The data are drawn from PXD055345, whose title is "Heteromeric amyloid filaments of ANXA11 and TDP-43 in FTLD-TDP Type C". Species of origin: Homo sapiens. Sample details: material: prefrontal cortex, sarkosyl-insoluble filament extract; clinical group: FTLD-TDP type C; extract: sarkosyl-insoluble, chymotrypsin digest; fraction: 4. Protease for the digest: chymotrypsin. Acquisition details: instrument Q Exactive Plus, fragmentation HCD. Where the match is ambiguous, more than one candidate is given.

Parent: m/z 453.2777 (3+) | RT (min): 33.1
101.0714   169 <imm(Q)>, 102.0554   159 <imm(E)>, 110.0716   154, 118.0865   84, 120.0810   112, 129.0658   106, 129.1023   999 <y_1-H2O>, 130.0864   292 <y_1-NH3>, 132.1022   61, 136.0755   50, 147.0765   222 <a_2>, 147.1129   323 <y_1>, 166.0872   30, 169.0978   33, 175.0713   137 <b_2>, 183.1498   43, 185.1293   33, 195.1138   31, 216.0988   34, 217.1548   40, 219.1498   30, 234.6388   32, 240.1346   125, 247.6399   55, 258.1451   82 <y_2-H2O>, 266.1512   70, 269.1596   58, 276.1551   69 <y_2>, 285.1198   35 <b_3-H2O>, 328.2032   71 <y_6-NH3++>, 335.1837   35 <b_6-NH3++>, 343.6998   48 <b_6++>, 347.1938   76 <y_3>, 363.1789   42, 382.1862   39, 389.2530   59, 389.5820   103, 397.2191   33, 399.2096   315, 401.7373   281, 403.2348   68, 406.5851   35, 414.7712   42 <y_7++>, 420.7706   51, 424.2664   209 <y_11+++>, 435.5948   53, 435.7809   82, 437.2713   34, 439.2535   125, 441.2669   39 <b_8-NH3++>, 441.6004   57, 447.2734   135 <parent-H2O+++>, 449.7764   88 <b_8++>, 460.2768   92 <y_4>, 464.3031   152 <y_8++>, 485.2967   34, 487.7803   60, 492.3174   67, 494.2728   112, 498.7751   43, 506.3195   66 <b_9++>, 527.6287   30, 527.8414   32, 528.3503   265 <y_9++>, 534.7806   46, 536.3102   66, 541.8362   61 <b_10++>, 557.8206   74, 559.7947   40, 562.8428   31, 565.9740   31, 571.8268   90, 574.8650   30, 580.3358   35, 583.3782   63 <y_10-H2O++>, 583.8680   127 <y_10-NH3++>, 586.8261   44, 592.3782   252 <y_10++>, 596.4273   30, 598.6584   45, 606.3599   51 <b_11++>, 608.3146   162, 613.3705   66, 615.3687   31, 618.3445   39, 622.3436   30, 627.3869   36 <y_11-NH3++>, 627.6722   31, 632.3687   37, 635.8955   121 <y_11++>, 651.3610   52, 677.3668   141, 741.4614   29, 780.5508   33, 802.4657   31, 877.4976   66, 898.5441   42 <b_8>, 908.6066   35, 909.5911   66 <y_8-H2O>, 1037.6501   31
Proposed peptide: SSQKVRLVIAEK
P(correct): 99%
Could also be: none
PTMs: none
Formula: C59H108N18O18
Theoretical neutral mass: 1356.8089 Da
Error: +1.7 ppm
Explained intensity: 52%
Bond coverage: 10 of 11
Peptide ends: one end was not made by the enzyme
Order not shown by the fragments: L7-V8